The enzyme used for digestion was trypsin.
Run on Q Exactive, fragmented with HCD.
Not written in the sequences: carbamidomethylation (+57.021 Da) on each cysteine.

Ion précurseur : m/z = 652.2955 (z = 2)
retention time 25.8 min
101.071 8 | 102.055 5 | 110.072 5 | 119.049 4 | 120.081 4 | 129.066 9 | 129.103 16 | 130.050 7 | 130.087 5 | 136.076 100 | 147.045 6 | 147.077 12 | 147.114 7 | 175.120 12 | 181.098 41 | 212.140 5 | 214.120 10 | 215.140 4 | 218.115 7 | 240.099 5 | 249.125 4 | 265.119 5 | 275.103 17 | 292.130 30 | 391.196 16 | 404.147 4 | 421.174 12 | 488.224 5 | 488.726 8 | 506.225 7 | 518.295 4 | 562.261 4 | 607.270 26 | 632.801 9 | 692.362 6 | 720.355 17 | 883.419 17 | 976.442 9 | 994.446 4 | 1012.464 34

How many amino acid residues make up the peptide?
Length: 10 residues.

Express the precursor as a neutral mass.
The m/z less the proton mass (1.00728), all multiplied by 2, is 1302.576 Da.

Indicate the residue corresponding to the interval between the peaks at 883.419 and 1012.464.
A difference of 129.045 is observed; it matches glutamate (E), residue mass 129.043.

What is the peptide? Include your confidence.
1. YQEYITDSER | high

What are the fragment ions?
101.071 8 [imm Q] | 102.055 5 [imm E] | 110.072 5 [?] | 119.049 4 [?] | 120.081 4 [?] | 129.066 9 [?] | 129.103 16 [?] | 130.050 7 [?] | 130.087 5 [?] | 136.076 100 [imm Y] | 147.045 6 [?] | 147.077 12 [?] | 147.114 7 [?] | 175.120 12 [y1] | 181.098 41 [?] | 212.140 5 [?] | 214.120 10 [?] | 215.140 4 [int. IT] | 218.115 7 [?] | 240.099 5 [?] | 249.125 4 [?] | 265.119 5 [?] | 275.103 17 [b2-NH3] | 292.130 30 [b2] | 391.196 16 [y3] | 404.147 4 [b3-NH3] | 421.174 12 [b3] | 488.224 5 [?] | 488.726 8 [?] | 506.225 7 [y4] | 518.295 4 [?] | 562.261 4 [?] | 607.270 26 [y5] | 632.801 9 [?] | 692.362 6 [?] | 720.355 17 [y6] | 883.419 17 [y7] | 976.442 9 [?] | 994.446 4 [y8-H2O] | 1012.464 34 [y8]

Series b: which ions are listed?
b2 and b3.

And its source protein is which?
Heat shock 70 kDa protein 14 (HSP70-14, Q9S7C0, Arabidopsis thaliana), residues 641 to 650; the same sequence is also encoded elsewhere (other genes: 7).

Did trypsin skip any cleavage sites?
Missed cleavages: none.